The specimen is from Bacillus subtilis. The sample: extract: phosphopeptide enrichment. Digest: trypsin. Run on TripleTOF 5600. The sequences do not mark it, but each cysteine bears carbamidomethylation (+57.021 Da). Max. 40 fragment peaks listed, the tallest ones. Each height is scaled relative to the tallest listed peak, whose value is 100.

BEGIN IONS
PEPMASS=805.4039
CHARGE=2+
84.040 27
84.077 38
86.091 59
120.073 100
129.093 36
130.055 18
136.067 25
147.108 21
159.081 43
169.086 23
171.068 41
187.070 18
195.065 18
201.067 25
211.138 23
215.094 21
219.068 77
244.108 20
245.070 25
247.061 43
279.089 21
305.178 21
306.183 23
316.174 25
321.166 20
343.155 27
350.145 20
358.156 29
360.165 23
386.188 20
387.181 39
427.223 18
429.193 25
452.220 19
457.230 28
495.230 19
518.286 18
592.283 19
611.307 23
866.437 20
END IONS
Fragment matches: b(3) 360.17 | y(4) 452.22 | y(6)-18 592.28
Hits:
1) DMLALVDELASMSSK (60%)